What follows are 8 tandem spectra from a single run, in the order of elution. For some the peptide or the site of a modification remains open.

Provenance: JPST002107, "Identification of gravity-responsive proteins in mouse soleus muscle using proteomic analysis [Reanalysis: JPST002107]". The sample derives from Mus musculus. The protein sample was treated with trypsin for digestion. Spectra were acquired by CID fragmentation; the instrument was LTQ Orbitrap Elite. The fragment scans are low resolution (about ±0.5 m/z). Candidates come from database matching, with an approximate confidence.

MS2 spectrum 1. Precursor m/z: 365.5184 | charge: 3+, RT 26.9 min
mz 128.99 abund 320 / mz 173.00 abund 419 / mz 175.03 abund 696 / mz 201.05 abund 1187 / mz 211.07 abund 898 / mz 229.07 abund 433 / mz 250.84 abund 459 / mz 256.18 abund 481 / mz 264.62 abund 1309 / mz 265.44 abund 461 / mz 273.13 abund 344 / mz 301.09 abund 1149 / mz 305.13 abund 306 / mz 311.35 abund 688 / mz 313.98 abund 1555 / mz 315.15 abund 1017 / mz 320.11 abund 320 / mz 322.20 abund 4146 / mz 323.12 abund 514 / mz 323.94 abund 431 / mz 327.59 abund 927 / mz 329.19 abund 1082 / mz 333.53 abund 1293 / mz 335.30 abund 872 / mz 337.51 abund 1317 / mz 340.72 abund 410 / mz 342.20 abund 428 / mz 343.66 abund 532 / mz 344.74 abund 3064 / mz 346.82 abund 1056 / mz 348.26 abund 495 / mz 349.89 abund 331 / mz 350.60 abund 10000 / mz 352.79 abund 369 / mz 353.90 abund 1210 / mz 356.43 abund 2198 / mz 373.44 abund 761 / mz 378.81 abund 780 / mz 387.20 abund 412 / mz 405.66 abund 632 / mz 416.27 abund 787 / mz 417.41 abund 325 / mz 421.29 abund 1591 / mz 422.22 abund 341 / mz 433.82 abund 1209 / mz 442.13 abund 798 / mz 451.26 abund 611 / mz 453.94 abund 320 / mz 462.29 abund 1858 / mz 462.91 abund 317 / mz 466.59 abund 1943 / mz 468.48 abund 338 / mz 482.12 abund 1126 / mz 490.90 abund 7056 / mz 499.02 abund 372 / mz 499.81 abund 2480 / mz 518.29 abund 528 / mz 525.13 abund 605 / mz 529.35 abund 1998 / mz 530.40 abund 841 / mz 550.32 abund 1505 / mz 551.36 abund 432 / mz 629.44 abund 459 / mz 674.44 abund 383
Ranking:
1. GGNMK[Carbamidomethyl]EVFR, probability 40%
2. GGNM[Carbamidomethyl]KEVFR, probability 30%
The fragments leave the site open.
Peak identities, taking the likeliest candidate:
175.03,y1
322.20,y2
421.29,y3
550.32,y4
433.82,y6++
490.90,y7++
346.82,y8+++
229.07,b3
674.44,b6
201.05,a3
211.07,b3-H2O or y3++
422.22,y3 isotope
551.36,y4 isotope

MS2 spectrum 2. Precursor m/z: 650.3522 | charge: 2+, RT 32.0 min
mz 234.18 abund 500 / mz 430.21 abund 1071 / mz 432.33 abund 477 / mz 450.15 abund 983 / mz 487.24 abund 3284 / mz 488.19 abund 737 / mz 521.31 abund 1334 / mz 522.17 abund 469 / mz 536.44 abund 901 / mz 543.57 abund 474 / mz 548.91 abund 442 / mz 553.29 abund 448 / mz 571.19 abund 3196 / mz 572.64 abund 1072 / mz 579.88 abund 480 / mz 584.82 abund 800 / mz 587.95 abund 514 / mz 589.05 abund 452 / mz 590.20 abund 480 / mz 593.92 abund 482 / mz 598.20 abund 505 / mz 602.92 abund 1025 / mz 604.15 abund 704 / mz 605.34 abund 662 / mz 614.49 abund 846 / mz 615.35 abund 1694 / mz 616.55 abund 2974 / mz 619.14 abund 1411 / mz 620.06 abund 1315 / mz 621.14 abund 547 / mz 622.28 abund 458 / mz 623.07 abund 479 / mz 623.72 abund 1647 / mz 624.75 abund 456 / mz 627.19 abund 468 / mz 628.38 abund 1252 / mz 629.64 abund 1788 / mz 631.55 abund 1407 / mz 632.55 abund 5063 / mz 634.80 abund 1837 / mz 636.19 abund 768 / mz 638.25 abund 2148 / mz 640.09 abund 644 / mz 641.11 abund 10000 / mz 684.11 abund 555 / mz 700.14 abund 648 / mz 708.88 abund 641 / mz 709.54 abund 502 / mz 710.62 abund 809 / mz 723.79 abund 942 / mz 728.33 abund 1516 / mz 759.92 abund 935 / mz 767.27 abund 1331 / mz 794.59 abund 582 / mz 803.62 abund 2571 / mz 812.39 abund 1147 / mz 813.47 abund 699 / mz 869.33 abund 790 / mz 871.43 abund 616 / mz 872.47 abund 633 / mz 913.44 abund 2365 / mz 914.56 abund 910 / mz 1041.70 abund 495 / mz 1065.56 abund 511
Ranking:
1. GTVQGQLQGPVSK via the M+1 peak, probability 90%
Intensity explained: 39%; Species: Mus musculus
Peak identities:
234.18,y2
430.21,y4
487.24,y5
615.35,y6
728.33,y7
913.44,y9
521.31,y10++
571.19,b6
812.39,b8
869.33,b9
1065.56,b11
598.20,y6-NH3
553.29,b6-H2O
641.11,precursor-H2O++
488.19,y5 isotope
813.47,b8 isotope
914.56,y9 isotope

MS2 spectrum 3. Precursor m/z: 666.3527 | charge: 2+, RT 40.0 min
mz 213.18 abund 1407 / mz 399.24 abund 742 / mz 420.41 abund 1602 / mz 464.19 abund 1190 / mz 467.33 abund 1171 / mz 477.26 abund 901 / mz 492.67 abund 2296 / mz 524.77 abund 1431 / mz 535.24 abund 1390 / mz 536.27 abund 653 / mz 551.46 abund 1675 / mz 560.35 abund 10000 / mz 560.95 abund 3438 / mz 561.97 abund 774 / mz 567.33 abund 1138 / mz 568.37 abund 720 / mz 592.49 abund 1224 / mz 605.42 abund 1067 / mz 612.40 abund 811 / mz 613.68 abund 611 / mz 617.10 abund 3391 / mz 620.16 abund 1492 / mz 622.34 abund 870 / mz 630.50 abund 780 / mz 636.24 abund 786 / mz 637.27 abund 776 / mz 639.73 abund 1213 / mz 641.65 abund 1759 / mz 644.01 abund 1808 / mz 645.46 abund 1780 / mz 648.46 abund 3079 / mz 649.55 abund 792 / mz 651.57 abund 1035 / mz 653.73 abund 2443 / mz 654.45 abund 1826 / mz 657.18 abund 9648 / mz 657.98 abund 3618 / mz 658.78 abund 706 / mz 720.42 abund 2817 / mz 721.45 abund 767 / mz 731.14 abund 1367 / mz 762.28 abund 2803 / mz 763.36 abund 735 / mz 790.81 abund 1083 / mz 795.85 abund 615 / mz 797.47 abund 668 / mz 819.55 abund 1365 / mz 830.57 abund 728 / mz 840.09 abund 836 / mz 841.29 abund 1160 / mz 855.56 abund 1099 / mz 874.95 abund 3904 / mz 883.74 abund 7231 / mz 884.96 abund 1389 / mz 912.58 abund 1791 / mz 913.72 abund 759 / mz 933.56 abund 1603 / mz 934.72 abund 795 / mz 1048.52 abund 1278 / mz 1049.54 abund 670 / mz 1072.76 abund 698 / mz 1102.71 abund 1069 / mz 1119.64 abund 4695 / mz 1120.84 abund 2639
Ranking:
1. VIADNVK[Carbamidomethyl]DWSK, probability 70%
Peak identities:
420.41,y3
535.24,y4
720.42,y5
819.55,y6
933.56,y7
467.33,y7++
1048.52,y8
524.77,y8++
1119.64,y9
560.35,y9++
617.10,y10++
213.18,b2
399.24,b4
612.40,b6
797.47,b7
912.58,b8
657.18,precursor-H2O++
536.27,y4 isotope
721.45,y5 isotope
913.72,b8 isotope
934.72,y7 isotope
1049.54,y8 isotope
1120.84,y9 isotope

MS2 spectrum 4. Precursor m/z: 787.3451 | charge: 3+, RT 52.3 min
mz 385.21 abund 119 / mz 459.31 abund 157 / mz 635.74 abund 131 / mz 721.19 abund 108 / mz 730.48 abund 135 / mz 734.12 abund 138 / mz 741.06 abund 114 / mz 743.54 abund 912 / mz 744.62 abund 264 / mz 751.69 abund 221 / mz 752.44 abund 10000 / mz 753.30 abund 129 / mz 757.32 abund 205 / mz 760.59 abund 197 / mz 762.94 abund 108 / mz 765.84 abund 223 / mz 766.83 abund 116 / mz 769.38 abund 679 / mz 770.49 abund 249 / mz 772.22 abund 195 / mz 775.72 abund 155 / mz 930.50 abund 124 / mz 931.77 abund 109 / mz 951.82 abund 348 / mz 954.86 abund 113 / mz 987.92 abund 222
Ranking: not identified

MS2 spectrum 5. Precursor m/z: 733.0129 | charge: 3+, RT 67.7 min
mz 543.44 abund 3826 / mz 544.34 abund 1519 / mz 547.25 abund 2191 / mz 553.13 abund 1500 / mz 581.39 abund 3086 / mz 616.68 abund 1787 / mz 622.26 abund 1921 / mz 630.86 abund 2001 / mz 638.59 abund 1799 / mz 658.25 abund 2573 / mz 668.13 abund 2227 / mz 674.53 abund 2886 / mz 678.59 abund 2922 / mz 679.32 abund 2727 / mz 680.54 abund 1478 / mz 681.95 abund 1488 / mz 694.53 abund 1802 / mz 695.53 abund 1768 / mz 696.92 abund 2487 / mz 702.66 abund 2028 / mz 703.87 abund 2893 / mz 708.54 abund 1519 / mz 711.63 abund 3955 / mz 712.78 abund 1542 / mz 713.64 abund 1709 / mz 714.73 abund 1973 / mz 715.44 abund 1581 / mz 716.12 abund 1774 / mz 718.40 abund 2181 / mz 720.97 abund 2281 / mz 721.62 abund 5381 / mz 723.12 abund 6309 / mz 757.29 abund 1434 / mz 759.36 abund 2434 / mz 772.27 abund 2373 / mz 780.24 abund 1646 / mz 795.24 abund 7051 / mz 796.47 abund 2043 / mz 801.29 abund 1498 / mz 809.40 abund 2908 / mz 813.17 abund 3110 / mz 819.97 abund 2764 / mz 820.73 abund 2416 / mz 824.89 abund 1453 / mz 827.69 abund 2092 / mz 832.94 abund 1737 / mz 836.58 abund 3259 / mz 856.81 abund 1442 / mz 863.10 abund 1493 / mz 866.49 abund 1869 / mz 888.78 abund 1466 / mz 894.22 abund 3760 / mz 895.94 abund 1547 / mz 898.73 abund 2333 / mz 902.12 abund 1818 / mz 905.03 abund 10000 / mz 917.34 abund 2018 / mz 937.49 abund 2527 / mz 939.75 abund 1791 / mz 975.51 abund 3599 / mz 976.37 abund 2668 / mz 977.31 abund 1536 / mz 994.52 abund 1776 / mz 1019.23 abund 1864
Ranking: unidentified

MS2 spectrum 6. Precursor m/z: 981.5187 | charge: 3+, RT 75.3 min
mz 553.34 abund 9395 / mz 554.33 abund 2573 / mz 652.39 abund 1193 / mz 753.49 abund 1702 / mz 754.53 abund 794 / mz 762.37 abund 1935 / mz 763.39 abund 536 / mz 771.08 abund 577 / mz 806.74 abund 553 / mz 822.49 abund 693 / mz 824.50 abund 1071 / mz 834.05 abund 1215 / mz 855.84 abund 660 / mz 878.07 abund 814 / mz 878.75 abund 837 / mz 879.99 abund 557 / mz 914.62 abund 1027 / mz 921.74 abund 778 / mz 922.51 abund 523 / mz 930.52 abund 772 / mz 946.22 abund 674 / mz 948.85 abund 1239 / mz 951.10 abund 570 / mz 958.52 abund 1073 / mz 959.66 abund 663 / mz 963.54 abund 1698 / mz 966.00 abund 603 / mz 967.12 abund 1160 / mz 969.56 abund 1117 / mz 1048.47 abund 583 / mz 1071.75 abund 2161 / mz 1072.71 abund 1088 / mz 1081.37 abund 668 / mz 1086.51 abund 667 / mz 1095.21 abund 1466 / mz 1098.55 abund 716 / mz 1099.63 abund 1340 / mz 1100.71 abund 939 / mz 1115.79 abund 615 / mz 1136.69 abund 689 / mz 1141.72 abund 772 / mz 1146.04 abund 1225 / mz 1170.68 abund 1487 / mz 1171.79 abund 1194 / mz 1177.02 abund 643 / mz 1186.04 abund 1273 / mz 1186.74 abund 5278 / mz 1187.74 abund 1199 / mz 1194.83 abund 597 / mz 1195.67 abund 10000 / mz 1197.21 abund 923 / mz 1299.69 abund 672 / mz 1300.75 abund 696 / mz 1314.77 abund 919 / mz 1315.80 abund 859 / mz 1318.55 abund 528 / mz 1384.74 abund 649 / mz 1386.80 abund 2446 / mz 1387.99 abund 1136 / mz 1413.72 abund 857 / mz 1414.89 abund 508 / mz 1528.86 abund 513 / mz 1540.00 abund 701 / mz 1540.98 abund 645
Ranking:
1. VTLEYRPVIDKTLN[Deamidated]EADC[Carbamidomethyl]ATVPPAIR, probability 85%
Error: +4.2 ppm; Intensity explained: 66%; Species: Mus musculus
Peak identities:
553.34,y5
652.39,y6
753.49,y7
824.50,y8
1099.63,y10
1170.68,y11
1299.69,y12
948.85,y25+++
762.37,b6
958.52,b8
1071.75,b9
1186.74,b10
1314.77,b11
1528.86,b13
822.49,b14++
1146.04,b20++
1195.67,b21++
1384.74,b25++
878.07,b15-H2O++
1086.51,b19-H2O++
930.52,a8
1413.72,y25-NH3++ or y25-H2O++
554.33,y5 isotope
754.53,y7 isotope
763.39,b6 isotope
959.66,b8 isotope
1072.71,b9 isotope
1100.71,y10 isotope
1171.79,y11 isotope
1187.74,b10 isotope
1315.80,b11 isotope

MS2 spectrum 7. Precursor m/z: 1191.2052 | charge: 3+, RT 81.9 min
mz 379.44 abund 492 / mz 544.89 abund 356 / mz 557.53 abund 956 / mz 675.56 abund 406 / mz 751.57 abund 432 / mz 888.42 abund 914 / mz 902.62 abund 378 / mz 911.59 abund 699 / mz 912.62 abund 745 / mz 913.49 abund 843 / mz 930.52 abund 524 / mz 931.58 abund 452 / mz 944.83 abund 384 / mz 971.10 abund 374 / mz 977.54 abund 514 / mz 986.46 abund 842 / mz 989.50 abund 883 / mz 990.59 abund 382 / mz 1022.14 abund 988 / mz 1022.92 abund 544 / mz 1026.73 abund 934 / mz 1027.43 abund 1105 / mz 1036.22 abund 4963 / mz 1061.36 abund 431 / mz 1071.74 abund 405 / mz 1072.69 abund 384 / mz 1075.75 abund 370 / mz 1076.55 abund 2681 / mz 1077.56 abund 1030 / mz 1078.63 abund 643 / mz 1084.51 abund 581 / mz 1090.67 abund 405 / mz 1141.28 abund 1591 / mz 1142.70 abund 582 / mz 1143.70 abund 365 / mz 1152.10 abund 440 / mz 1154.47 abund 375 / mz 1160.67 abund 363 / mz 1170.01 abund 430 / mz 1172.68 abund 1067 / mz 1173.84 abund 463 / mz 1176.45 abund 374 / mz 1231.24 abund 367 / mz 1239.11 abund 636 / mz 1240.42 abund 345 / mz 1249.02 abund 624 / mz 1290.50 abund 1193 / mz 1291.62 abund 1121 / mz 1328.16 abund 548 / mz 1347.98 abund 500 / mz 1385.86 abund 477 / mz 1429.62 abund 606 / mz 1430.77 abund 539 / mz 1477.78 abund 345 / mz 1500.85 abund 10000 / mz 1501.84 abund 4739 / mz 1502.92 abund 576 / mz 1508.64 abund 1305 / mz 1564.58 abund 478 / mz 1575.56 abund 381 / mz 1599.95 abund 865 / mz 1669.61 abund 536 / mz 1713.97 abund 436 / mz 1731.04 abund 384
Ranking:
1. KFC[Carbamidomethyl]ASGPYGGEDC[Carbamidomethyl]PQWMVPITISTSEDPNQAK via the M+1 peak, probability 90%
Intensity explained: 66%; Species: Mus musculus
Peak identities:
557.53,y5
888.42,y8
989.50,y9
1076.55,y10
1290.50,y12
1500.85,y14
1599.95,y15
1731.04,y16
1071.74,y19++
911.59,b8
1154.47,b11
1429.62,b13
986.46,b17++
1036.22,b18++
1084.51,b19++
1141.28,b20++
1172.68,y11-NH3
1142.70,y20-H2O++
1508.64,b14-H2O
977.54,b17-H2O++
1239.11,b22-H2O++
990.59,y9 isotope
1077.56,y10 isotope
1173.84,y11-NH3 isotope
1430.77,b13 isotope
1501.84,y14 isotope

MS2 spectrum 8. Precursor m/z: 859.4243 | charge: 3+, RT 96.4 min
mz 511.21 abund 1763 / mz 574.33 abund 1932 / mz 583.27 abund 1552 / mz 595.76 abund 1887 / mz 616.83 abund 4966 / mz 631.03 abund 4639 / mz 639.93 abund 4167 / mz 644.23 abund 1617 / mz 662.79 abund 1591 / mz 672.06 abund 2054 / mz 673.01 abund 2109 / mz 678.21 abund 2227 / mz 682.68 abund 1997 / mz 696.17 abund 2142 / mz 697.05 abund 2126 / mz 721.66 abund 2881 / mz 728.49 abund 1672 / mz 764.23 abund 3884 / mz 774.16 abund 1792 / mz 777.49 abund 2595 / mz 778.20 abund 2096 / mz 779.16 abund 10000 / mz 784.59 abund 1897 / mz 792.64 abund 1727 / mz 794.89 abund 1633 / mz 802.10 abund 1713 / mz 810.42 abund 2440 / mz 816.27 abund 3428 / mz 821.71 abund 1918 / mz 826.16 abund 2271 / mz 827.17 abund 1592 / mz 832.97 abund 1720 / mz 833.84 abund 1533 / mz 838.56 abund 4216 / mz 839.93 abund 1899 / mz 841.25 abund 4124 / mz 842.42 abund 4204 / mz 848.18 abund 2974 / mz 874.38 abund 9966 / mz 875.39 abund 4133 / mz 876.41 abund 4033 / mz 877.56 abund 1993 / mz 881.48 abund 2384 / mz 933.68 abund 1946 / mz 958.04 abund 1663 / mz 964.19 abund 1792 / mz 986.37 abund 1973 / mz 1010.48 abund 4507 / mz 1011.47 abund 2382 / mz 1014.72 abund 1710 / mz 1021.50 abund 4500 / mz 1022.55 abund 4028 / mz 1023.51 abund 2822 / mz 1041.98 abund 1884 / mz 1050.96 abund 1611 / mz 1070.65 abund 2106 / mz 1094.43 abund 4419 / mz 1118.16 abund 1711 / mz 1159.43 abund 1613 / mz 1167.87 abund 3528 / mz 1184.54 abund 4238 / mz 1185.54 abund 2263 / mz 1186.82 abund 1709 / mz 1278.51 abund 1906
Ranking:
1. AC[Carbamidomethyl]FLRDIPFSAIYFPVYAHC[Carbamidomethyl]K via the M+1 peak, probability 85%
2. AC[Carbamidomethyl]FLRDIPFSAIYFPC[Carbamidomethyl]YAHVK via the M+1 peak, probability 10%
The evidence is split between these peptides.
Intensity explained: 23%; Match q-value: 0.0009; Species: Mus musculus
Peak identities, taking the likeliest candidate:
678.21,y5
777.49,y6
874.38,y7
1021.50,y8
511.21,y8++
1184.54,y9
728.49,y12++
802.10,y13++
639.93,b11++
778.20,b13++
875.39,y7 isotope
1185.54,y9 isotope